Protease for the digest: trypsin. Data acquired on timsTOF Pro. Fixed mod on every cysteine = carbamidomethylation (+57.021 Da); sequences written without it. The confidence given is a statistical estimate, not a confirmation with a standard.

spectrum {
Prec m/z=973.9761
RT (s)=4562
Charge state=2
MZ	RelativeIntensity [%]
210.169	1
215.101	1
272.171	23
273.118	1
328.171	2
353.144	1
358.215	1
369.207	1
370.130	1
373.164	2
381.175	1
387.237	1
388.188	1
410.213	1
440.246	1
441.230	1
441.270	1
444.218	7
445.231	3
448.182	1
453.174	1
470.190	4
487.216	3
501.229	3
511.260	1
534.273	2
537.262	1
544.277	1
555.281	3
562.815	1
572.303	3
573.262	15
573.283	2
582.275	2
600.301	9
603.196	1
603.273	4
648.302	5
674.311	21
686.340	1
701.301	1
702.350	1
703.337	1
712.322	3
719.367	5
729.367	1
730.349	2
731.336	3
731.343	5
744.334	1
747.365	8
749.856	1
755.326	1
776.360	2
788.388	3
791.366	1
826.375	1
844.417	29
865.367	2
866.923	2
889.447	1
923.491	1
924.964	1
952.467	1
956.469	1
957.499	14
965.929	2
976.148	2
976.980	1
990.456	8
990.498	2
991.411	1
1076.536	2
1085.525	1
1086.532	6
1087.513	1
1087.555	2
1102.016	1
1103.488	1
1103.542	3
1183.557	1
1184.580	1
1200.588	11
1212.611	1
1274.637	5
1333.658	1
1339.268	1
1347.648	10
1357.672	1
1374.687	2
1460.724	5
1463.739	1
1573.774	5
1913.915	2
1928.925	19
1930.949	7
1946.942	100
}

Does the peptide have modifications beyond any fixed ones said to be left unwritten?
Negative.

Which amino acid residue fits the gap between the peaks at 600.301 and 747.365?
Gap 147.064: phenylalanine (F), residue mass 147.068.

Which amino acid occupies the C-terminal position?
Residue: arginine (R).

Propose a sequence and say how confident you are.
  VDASNLFNEIGLTEGDPR: high, 99%

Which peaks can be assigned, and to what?
1946.942  precursor
844.417  y8
272.171  y2
674.311  y6
573.262  y5
957.499  y9
1200.588  y11
1347.648  y12
600.301  b6
990.456  b9
747.365  b7
444.218  y4
1086.532  y10
719.367  a7
1460.724  y13
470.190  b5-NH3
487.216  b5
572.303  a6
1103.542  b10
730.349  b7-NH3
1374.687  b13
866.923  y16^2
215.101  b2
273.118  internal ASN
1357.672  b13-NH3
729.367  b7-H2O
1085.525  b10-H2O
1183.557  y11-NH3

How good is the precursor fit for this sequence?
Taking 973.9763 as the calculated m/z, the error equals -0.3 ppm.

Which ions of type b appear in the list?
b2, b5, b6, b7, b9, b10 and b13.

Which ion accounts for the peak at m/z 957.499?
The ion at m/z 957.499 is y9, corresponding to the last 9 residues (IGLTEGDPR), charge 1+.